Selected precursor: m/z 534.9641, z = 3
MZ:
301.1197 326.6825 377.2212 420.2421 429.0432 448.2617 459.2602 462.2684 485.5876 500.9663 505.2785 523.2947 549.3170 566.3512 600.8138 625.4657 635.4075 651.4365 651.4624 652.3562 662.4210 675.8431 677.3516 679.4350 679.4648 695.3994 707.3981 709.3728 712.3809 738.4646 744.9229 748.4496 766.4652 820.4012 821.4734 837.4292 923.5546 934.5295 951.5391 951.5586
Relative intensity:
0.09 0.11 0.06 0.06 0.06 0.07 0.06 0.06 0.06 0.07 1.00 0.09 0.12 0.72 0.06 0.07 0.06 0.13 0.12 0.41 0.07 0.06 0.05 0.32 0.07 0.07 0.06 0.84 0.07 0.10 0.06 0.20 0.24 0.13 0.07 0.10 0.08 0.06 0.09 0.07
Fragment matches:
505.2785  y5
709.3728  y7
566.3512  b5
652.3562  y6
679.4350  b6
766.4652  b7
748.4496  b7-H2O
820.4012  y8-NH3
651.4365  a6
549.3170  b5-NH3
326.6825  y6++
837.4292  y8
951.5391  b9
923.5546  a9
448.2617  y4
695.3994  y13++
744.9229  y14++
377.2212  y3
934.5295  b9-NH3
Potential peptides:
- NVRPVLSQGFGATTR | 99%
Mass error: +4.2 ppm
Bonds covered: 10 of 14
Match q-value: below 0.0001
Stretches of unproven order: R3-V5, T13-R15

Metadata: Sample source (organism): Arabidopsis thaliana. Recorded for this sample: material: seedlings; time: 10 days; extract: anti-GFP immunoprecipitation. Enzymatic digestion was performed using trypsin. Data were collected with CID fragmentation on timsTOF Pro.